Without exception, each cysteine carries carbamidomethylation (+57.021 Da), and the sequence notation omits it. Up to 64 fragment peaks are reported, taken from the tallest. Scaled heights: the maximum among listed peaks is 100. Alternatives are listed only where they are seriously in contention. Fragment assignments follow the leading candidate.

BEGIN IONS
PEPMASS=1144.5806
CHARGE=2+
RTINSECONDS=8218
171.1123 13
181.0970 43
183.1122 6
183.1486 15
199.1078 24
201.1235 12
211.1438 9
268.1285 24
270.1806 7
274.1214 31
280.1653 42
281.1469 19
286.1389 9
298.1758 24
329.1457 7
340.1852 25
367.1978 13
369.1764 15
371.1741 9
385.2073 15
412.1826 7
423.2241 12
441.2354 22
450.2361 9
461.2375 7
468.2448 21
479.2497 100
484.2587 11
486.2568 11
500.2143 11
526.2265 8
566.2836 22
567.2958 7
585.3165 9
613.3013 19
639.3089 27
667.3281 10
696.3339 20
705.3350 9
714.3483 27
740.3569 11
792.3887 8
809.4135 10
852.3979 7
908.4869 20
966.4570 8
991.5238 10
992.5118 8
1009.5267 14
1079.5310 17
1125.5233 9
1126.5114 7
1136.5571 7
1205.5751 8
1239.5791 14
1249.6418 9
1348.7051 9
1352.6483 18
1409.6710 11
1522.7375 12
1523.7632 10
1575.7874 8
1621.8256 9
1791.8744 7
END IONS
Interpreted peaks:
268.13,int TSP-H2O
270.18,int GLV
274.12,b2
280.17,int PTV-H2O
281.15,y2
286.14,int TSP
298.18,int PTV
340.19,int PIE
371.17,b3
385.21,int VTSP
412.18,int PEGQ
441.24,int PIET
461.24,y4-H2O
479.25,y4
484.26,b4
500.21,int CPIE
526.23,int PEGQN
566.28,y5
613.30,b5
639.31,int PEGQNI
667.33,y6
696.33,b6-H2O
714.35,b6
1125.52,b10
1348.71,y13
1352.65,b12
1409.67,b13
1621.83,b15
Rank 1: ICPIETPEGQNIGLVTSPTVY
Confidence: 99%
Molecular formula: C101H162N24O34S
Theoretical neutral mass: 2287.1406 Da
Error: +2.6 ppm
Intensity explained: 56%
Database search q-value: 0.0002
Protein match: DNA-directed RNA polymerase subunit beta (rpoB, O67762)
Protein positions: 640-660
Organism: Aquifex aeolicus
Precursor neutral mass: 2287.147 Da
Termini: one end was not made by the enzyme

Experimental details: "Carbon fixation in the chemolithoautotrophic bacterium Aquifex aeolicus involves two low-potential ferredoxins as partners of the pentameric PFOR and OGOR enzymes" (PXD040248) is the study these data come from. Source species: Aquifex aeolicus. Experimental condition: strain: VF5; material: cells; medium: SME mineral medium with thiosulfate under H2/CO2; time: late exponential phase; extract: total protein extract (5% SDS), S-Trap digestion. Protease for the digest: trypsin. Tandem mass spectra were obtained on Q Exactive by means of HCD fragmentation.